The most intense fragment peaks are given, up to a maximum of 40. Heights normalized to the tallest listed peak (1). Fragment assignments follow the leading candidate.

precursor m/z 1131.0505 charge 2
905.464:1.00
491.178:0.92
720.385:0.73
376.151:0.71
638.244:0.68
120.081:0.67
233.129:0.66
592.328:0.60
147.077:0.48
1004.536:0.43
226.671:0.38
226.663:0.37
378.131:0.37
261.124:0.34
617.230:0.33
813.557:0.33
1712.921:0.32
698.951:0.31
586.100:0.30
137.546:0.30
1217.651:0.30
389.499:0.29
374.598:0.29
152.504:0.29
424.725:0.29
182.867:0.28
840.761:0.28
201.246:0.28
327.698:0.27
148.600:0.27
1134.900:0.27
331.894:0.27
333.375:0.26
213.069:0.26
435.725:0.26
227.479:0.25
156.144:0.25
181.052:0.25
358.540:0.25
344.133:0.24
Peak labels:
147.077: y1
592.328: b3
720.385: b4
905.464: b6
1004.536: b7
1217.651: b9
376.151: int. PYD
378.131: int. DDF
491.178: int. PYDD
638.244: int. PYDDF
120.081: imm F
Best hit: [TMTpro]-DTAQQGVVNFPYDDFIQ, probability 85%
Mods: a TMTpro tag on the N-terminus | Elemental formula: C96[13C]7H150N22[15N]2O33 | Theoretical neutral mass: 2260.0973 Da | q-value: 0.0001 | Source protein: Sorcin (SRI, P30626)

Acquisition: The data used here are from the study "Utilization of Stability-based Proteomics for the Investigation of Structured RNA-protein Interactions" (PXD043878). Derived from Homo sapiens. Sample details: strain: LNCaP; material: nuclear lysate. The digest was prepared with trypsin. Note that the data were acquired on Orbitrap Exploris 480 with HCD fragmentation.